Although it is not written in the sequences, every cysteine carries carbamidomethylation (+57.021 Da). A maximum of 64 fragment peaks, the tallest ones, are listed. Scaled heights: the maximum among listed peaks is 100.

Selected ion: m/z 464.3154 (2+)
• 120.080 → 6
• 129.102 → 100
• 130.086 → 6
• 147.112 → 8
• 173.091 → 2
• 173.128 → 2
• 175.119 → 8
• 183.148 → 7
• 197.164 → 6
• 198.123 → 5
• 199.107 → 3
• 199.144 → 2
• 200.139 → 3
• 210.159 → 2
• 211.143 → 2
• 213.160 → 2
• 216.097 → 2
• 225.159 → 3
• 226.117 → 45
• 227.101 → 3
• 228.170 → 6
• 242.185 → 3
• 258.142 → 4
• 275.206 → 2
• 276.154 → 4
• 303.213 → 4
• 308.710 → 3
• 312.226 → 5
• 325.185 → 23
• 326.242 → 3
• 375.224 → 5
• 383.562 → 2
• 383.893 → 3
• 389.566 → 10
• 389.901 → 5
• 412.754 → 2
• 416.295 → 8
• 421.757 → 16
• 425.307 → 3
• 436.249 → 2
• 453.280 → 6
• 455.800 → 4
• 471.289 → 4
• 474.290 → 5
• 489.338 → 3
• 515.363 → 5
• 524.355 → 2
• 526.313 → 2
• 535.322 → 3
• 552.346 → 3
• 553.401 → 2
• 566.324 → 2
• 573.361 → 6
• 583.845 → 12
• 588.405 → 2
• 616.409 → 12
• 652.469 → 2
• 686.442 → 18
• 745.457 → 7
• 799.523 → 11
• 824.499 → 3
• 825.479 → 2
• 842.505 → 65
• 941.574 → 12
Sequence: KLLVVVEK
Reliability: 0.99
Elemental formula: C44H82N10O11 | Calculated monoisotopic mass: 926.6165 Da | Precursor mass error: -0.2 ppm | Intensity explained: 35% | Cleavages seen: 7 of 7 | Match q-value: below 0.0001 | Measured neutral mass: 926.616 Da | Order taken from the database: none
Peak labels:
m/z 129.102: y1-H2O+
m/z 686.442: y6+
m/z 799.523: y7+
m/z 147.112: y1+
m/z 130.086: y1-NH3+
m/z 573.361: y5+
m/z 375.224: y3+
m/z 474.290: y4+
m/z 455.800: p-NH3++
m/z 276.154: y2+
m/z 258.142: y2-H2O+
m/z 242.185: b2+
m/z 225.159: b2-NH3+
m/z 553.401: b5+
m/z 652.469: b6+

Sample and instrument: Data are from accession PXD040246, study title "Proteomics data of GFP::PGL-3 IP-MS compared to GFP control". Sample: Caenorhabditis elegans. Experimental condition: material: embryos; treatment: heat stress (26 °C); extract: GFP-Trap immunoprecipitation. For digestion, trypsin was used. MS instrument: Orbitrap Exploris 480 | fragmentation: HCD.